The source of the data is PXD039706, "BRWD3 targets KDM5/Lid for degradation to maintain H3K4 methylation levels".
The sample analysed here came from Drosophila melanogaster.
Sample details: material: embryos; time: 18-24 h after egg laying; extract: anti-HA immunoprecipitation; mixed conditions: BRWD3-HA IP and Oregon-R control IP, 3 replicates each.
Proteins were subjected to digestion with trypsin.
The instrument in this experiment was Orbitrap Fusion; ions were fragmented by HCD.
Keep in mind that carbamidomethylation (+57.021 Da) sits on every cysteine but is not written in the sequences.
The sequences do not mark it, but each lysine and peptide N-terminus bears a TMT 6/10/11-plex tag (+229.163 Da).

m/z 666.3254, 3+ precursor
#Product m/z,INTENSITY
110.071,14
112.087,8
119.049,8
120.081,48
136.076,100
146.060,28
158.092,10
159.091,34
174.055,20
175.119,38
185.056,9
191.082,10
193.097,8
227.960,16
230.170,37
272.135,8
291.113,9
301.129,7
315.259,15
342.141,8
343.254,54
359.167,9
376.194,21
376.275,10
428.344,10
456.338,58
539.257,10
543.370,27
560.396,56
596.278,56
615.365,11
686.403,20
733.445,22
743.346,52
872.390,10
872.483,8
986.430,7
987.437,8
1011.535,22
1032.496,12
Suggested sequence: LISW[+3.9949]YDNEFGYSNR, probability 90%
Mods: oxidation to kynurenine on W4
Molecular formula: C88[13C]4H130N21[15N]O28
Monoisotopic mass: 1995.9529 Da
Precursor error: +0.7 ppm
Backbone bonds with an ion: 11 of 13
Residues whose order the peaks leave open: Y5-D6, S12-N13
Fragment annotation: 112.09 is Imm-R-NH3, 120.08 is Imm-F, 136.08 is Imm-Y, 158.09 is y1-NH3, 159.09 is Imm-W, 175.12 is y1, 230.17 is cleaved tag, 272.14 is y2-NH3, 315.26 is a1, 343.25 is b1, 359.17 is y3-NH3, 376.19 is y3, 428.34 is a2, 456.34 is b2, 539.26 is y4, 543.37 is b3, 596.28 is y5, 733.45 is b4, 743.35 is y6, 872.39 is y7, 986.43 is y8, 987.44 is y8 iso1, 1011.54 is b6